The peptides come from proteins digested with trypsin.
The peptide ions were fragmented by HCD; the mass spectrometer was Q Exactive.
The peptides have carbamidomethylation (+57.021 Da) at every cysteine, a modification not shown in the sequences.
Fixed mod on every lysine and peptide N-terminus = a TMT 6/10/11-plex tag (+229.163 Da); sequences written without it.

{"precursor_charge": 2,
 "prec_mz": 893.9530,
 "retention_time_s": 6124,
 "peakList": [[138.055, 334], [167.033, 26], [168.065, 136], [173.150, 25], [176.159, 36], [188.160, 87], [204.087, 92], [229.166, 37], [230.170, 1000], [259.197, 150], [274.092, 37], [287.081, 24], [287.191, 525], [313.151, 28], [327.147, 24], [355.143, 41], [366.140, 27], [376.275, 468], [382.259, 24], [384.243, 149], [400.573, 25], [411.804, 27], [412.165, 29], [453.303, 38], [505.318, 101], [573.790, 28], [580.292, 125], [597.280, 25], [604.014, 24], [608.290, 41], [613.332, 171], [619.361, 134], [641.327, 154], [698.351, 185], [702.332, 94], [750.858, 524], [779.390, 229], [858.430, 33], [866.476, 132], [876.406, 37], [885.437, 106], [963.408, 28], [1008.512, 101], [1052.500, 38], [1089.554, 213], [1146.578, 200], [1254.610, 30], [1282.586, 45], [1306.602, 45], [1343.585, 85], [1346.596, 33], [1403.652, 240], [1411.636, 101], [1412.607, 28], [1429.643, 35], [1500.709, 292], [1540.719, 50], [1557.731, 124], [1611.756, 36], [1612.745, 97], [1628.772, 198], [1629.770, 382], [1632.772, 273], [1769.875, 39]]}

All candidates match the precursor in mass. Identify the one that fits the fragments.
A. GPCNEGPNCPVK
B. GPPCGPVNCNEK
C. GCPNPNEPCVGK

Option B.

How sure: 0.99
What each peak is:
intact tag: 230.170
a1: 259.197
b1: 287.191
internal PPC: 355.143
y1: 376.275
b2: 384.243
internal PPCG: 412.165
a3: 453.303
y2: 505.318
y8 2+: 573.790
internal PPCGPV: 608.290
a4: 613.332
y3: 619.361
b4: 641.327
b5: 698.351
y10 2+: 702.332
y11 2+: 750.858
y4: 779.390
y5-NH3: 876.406
p-NH3 2+: 885.437
b8: 1008.512
y7: 1089.554
y8: 1146.578
b10: 1282.586
y9: 1306.602
y10: 1403.652
b11: 1411.636
y11: 1500.709